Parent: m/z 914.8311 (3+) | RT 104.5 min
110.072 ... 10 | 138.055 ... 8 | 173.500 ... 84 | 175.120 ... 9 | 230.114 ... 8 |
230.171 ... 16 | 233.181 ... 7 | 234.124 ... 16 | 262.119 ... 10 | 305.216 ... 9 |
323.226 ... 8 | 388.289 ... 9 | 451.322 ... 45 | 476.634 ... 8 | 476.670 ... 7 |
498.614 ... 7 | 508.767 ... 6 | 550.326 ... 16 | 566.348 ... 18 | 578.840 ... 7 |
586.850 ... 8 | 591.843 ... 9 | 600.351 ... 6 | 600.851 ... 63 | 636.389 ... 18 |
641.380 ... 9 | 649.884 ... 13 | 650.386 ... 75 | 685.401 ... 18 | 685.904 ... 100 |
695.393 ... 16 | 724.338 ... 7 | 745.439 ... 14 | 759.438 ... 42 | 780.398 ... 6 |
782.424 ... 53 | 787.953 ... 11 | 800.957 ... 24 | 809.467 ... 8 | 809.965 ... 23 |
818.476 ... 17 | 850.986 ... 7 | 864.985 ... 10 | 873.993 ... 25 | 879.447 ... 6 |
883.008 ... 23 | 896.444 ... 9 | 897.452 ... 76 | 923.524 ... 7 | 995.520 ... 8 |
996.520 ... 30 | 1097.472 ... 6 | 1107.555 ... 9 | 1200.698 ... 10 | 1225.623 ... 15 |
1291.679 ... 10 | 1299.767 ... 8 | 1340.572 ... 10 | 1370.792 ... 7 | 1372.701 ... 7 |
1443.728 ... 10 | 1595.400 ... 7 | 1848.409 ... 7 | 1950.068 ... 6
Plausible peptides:
1. [TMTpro]-K[TMTpro]TC[Carbamidomethyl]TTVAFTQVN[Deamidated]SEDK[TMTpro] [high]
PTMs: a TMTpro tag on the N-terminus, a TMTpro tag on K1, carbamidomethylation on C3, deamidation on N12 and a TMTpro tag on K16
Formula: C100[13C]21H199N23[15N]6O39S
Monoisotopic mass: 2741.4727 Da
Mass error: -0.5 ppm
Bond coverage: 12 of 15
Protein match: Large ribosomal subunit protein eL8 (Rpl7a, P12970)
Residues: 197-212
Observed mass: 2741.471 Da
Fragment assignments:
internal TQ: 230.114
intact tag: 305.216
y1: 451.322
b4++: 550.326
y2: 566.348
b5-H2O++: 591.843
b5++: 600.851
b6-H2O++: 641.380
b6++: 650.386
b7++: 685.904
y3: 695.393
b8++: 759.438
y4: 782.424
b9-H2O++: 800.957
b9++: 809.965
b10-H2O++: 864.985
b10++: 873.993
y5-H2O: 879.447
y5: 897.452
b11++: 923.524
y6: 996.520
y7-NH3: 1107.555
b5: 1200.698
y8: 1225.623
b6: 1299.767
b7: 1370.792
y9: 1372.701
y10: 1443.728

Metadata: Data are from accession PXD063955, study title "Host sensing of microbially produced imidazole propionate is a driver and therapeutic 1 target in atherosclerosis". Organism of origin: Mus musculus. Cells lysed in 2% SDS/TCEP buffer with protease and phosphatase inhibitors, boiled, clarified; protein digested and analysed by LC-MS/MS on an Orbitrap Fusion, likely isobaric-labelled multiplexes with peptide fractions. Enzymatic digestion was performed using trypsin. Fragmentation by HCD; spectra measured on Orbitrap Fusion.